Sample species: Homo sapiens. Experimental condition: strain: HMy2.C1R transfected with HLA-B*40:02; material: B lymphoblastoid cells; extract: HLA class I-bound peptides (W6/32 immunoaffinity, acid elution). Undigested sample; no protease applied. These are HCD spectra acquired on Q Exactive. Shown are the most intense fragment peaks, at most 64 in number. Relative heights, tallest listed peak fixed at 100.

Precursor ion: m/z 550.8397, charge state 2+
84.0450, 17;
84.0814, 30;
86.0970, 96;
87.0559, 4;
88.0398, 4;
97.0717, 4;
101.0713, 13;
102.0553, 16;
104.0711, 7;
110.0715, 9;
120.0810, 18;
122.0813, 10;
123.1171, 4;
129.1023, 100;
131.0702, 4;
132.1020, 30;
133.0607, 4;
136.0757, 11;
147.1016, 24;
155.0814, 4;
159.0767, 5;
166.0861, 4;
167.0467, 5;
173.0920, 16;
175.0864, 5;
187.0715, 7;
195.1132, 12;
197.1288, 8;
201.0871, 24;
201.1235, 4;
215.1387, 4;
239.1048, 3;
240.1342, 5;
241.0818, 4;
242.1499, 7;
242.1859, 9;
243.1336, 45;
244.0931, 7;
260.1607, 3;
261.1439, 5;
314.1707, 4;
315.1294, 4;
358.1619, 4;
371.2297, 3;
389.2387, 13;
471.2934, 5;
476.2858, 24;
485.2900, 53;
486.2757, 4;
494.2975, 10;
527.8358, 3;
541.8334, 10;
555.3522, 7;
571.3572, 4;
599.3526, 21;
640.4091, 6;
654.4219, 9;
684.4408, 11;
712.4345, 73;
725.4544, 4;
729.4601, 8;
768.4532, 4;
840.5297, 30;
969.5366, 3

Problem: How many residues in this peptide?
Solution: Its length is 9 residues.

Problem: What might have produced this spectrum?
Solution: REISLLKEL, probability 0.99

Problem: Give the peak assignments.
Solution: 84.0450 is Imm-E-H2O, 84.0814 is Imm-K-NH3, 86.0970 is Imm-L/I, 102.0553 is Imm-E, 132.1020 is y1, 201.1235 is internal-IS, 242.1859 is internal-LK, 243.1336 is y2-H2O, 261.1439 is y2, 371.2297 is y3-H2O, 389.2387 is y3, 476.2858 is b8-H2O^2, 485.2900 is b8^2, 541.8334 is precursor-H2O^2, 571.3572 is a5, 599.3526 is b5, 684.4408 is a6, 712.4345 is b6, 840.5297 is b7

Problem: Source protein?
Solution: Cyclin-dependent kinase 2 (CDK2, P24941), residues 50 to 58 (other genes whose proteins hold it: 2).

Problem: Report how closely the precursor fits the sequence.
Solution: Computed m/z 550.8373, giving +4.3 ppm error.

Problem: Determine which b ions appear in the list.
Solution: b5, b6, b7 and b8.

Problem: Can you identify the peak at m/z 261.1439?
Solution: m/z 261.1439 is y2: the last 2 residues (EL), charge 1+.